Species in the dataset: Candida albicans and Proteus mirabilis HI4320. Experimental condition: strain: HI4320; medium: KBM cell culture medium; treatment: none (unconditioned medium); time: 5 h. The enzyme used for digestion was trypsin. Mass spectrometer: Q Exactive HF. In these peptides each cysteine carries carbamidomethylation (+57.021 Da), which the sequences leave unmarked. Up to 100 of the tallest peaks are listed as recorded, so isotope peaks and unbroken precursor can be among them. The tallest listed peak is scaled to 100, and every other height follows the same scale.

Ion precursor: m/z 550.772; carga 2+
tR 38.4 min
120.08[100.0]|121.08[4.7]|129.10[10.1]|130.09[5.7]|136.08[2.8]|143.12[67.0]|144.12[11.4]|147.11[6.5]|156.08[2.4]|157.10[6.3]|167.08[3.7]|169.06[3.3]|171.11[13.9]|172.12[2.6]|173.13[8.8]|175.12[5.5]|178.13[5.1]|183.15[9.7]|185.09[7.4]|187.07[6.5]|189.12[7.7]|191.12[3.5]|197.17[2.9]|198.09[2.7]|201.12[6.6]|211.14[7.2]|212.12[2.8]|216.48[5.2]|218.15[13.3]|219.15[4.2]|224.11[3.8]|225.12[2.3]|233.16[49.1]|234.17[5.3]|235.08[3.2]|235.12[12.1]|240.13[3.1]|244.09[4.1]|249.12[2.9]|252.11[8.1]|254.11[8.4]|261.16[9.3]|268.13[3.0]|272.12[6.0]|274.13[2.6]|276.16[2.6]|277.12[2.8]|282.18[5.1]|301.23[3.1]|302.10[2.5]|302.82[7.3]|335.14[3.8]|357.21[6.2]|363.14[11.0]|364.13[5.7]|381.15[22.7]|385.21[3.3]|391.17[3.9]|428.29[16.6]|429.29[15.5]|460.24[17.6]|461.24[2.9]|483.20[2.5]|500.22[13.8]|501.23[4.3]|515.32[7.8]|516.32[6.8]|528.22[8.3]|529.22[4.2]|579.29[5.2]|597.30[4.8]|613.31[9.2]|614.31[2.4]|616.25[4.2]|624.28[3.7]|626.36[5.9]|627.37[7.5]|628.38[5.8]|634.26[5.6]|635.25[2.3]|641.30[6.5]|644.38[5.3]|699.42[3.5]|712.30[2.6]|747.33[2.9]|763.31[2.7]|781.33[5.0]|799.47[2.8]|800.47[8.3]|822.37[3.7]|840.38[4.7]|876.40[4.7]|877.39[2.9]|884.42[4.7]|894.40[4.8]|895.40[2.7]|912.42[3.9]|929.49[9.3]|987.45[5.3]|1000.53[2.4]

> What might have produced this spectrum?
LFENHPSSLG
Confidence: 99%

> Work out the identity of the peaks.
120.08 → imm F
121.08 → imm F 13C
171.11 → y2-H2O
172.12 → y2-H2O 13C
189.12 → y2
233.16 → a2
234.17 → a2 13C
254.11 → internal PSS-H2O
261.16 → b2
272.12 → internal PSS
276.16 → y3
363.14 → internal ENH-H2O
381.15 → internal ENH
385.21 → internal PSSL
460.24 → y5
461.24 → y5 13C
528.22 → internal FENH
529.22 → internal FENH 13C
579.29 → y6-H2O
597.30 → y6
613.31 → a5
614.31 → a5 13C
624.28 → b5-NH3
641.30 → b5
822.37 → y8-H2O
840.38 → y8
894.40 → b8-H2O
895.40 → b8-H2O 13C
912.42 → b8
987.45 → y9

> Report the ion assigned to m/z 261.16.
m/z 261.16 is b2: the first 2 residues (LF), charge 1+.

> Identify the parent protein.
HN-S family DNA-binding protein (PMIP26, B1VJ65, Proteus mirabilis), residues 162 to 171.

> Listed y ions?
y2, y3, y5, y6, y8 and y9.

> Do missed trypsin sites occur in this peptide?
None were missed.